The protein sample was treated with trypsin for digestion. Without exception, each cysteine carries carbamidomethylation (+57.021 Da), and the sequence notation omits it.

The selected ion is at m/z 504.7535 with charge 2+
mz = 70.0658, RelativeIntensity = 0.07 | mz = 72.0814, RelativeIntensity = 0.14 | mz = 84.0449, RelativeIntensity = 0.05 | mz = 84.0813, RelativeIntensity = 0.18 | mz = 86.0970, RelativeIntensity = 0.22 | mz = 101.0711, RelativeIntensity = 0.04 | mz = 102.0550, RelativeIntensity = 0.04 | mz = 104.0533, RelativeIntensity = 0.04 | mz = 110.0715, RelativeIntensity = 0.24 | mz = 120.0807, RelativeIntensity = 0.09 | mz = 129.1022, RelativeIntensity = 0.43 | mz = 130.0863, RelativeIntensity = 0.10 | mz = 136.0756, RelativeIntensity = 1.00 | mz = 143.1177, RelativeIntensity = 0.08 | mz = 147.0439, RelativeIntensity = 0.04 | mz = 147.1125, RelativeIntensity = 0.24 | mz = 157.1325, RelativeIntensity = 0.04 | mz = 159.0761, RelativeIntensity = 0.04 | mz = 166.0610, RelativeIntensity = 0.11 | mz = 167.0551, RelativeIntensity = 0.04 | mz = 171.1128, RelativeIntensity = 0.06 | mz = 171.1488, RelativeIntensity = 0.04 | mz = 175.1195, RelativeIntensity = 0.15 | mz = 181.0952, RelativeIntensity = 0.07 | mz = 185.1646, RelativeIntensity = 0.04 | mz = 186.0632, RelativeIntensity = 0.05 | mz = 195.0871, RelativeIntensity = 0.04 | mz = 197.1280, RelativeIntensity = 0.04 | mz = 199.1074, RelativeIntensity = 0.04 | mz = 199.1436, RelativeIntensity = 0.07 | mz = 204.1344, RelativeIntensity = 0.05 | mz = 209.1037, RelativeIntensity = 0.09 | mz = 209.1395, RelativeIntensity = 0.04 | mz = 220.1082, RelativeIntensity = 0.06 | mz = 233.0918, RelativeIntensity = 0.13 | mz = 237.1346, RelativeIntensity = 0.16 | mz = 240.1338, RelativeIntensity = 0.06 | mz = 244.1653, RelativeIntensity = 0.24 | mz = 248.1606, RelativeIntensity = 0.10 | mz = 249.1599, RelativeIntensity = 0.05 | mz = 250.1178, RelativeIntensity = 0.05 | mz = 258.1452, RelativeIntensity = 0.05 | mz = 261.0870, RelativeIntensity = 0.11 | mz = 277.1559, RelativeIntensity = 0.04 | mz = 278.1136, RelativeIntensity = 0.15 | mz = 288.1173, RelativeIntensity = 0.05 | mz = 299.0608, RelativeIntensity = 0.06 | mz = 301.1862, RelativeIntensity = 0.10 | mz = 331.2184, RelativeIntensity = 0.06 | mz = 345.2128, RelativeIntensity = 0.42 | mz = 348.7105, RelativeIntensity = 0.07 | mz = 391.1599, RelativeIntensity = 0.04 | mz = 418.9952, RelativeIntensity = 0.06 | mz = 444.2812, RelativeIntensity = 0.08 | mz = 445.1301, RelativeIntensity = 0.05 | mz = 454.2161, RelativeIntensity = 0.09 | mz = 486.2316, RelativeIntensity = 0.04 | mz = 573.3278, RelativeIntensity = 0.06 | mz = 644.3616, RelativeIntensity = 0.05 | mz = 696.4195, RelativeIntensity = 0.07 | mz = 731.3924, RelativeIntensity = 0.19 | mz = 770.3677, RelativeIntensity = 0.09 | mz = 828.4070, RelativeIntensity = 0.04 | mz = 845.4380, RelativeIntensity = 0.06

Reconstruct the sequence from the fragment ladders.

Charge 2+ and m/z 504.7535 put the neutral mass of the precursor at 1007.492 Da.

The y-ion series, read from the C-terminus, with a start of 19.018 (water plus a proton):
y1 147.1125: +128.0947 = K
y2 248.1606: +101.0481 = T
y3 345.2128: +97.0522 = P
y4 444.2812: +99.0684 = V
y5 573.3278: +129.0466 = E
y6 644.3616: +71.0338 = A
y7 731.3924: +87.0308 = S
y8 845.4380: +114.0456 = N
Last y -> MH+ (whole peptide): 163.06 = Y

The peptide that matches is YNSAEVPTK, with a calculated mass of 1007.492 Da.

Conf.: very high, 99%
Assigned peaks:
- 70.0658: imm P
- 72.0814: imm V
- 84.0449: imm E-H2O
- 84.0813: imm K-NH3
- 102.0550: imm E
- 129.1022: y1-H2O+
- 130.0863: y1-NH3+
- 136.0756: imm Y
- 147.1125: y1+
- 159.0761: int(SA)
- 171.1128: int(PT-CO)
- 181.0952: int(PT-H2O)
- 197.1280: int(VP)
- 199.1074: int(PT)
- 248.1606: y2+
- 250.1178: a2+
- 261.0870: b2-NH3+
- 278.1136: b2+
- 288.1173: int(SAE)
- 345.2128: y3+
- 444.2812: y4+
- 573.3278: y5+
- 644.3616: y6+
- 731.3924: y7+
- 828.4070: y8-NH3+
- 845.4380: y8+